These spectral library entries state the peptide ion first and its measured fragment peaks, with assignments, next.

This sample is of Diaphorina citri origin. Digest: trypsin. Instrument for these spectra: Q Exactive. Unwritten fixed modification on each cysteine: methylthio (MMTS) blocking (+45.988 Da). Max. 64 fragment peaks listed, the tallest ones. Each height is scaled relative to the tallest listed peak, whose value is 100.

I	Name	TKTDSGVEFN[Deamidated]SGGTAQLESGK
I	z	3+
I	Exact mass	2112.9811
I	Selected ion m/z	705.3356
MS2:
147.112  8 y1
157.061  9
172.072  8
173.092  6 int(TA)
175.071  10 int(DS-28)
193.259  6
198.086  7
200.103  7 int(AQ)
203.066  5 int(DS)
204.134  20 y2
212.139  8 b2-18
230.150  20 b2
242.077  5
249.122  11
259.107  13
263.102  14 int(FN[Deamidated])
281.175  5
286.138  6 int(GVE)
291.165  47 y3
326.425  5
332.195  6
358.698  7
361.138  6 int(TDSG)
372.151  6
397.180  7
402.197  13 y4-18
409.702  6 b8^2
420.210  34 y4
432.209  6 int(KTDS)
446.227  11 b4
460.202  15
465.236  18 y10-18^2
533.294  55 y5
566.779  8
572.264  8 b6-18
589.249  12
590.274  14 b6
643.341  13 y6-18
644.328  25 y6-17
648.804  22 y13^2
661.351  41 y6
662.362  11
671.346  15 b7-18
687.330  8
689.347  49 b7
719.309  9
732.390  63 y7
750.289  12
790.400  7 a8
800.381  17 b8-18
818.390  54 b8
833.434  27 y8
866.519  8
872.442  9 y9-18
890.458  28 y9
924.354  22
947.477  100 y10
965.458  20 b9
1016.513  12 y11-18
1034.512  36 y11
1080.490  12 b10
1131.523  11 y12-18
1149.543  40 y12
1296.596  11 y13
$$$$
Match probability: 0.99